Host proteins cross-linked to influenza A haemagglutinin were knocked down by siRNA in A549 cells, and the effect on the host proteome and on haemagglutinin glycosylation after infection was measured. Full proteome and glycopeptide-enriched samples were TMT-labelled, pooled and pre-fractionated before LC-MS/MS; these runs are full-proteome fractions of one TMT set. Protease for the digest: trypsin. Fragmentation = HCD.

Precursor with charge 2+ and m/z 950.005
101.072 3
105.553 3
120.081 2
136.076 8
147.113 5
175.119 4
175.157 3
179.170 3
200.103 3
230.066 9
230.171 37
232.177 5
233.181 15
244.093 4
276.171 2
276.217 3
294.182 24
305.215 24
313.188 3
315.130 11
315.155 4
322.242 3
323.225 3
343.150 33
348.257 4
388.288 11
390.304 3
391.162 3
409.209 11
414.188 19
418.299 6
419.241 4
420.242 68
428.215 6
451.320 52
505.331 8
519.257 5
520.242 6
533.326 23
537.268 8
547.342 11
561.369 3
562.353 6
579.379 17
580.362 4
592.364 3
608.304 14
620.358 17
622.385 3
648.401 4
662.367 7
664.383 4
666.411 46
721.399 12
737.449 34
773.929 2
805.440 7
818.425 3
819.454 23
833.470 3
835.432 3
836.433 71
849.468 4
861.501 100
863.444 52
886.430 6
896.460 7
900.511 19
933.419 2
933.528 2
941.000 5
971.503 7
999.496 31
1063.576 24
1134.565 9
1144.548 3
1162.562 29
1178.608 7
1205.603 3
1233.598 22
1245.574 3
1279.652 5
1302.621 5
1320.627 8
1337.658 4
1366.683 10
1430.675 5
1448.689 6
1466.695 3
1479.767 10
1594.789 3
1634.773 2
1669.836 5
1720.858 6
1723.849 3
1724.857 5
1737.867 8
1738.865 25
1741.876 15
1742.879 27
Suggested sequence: (+304.21)-DISTN(+0.98)YYASQK(+304.21) (confident)
Molecular formula: C72[13C]14H133N15[15N]4O28 | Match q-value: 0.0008 | Order taken from the database: none
Ion assignments:
101.07,immonium Q
136.08,immonium Y
305.22,intact tag
420.24,b1
451.32,y1
505.33,a2
533.33,b2
561.37,y2-H2O
562.35,y2-NH3
579.38,y2
592.36,a3
620.36,b3
648.40,y3-H2O
666.41,y3
721.40,b4
737.45,y4
818.43,b5-H2O
836.43,b5
900.51,y5
941.00,parent-H2O²⁺
971.50,a6
999.50,b6
1063.58,y6
1134.57,a7
1144.55,b7-H2O
1162.56,b7
1178.61,y7
1205.60,a8
1233.60,b8
1279.65,y8
1302.62,b9-H2O
1320.63,b9
1366.68,y9
1430.68,b10-H2O
1448.69,b10
1479.77,y10